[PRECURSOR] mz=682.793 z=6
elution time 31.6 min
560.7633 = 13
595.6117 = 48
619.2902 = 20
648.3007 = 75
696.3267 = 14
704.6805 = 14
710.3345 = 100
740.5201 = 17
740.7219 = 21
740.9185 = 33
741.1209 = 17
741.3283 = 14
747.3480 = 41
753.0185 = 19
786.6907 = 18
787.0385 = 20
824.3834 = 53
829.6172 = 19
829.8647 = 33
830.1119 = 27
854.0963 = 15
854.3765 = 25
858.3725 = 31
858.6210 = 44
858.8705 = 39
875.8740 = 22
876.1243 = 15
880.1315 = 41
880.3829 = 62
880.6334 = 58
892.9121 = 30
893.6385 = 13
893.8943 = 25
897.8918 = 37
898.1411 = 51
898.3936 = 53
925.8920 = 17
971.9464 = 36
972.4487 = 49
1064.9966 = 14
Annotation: y8 at 972.4487 | y10++ at 619.2902 | y12++ at 696.3267 | y15++ at 824.3834 | y16++ at 892.9121 | y16+++ at 595.6117 | y18++ at 971.9464 | y18+++ at 648.3007 | y20++ at 1064.9966 | y20+++ at 710.3345 | y21+++ at 753.0185
Sequence: GSSGSQASDSEGHSEESDTQSVSAHGQAGPHQQSHQESTR
Estimated confidence: toss-up
Neutral mass: 4090.714 Da

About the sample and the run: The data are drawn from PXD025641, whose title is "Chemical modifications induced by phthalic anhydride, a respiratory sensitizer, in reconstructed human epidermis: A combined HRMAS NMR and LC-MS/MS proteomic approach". Taxon: Homo sapiens. Sample details: material: reconstructed human epidermis. The protease used was trypsin. These spectra were measured on Q Exactive HF.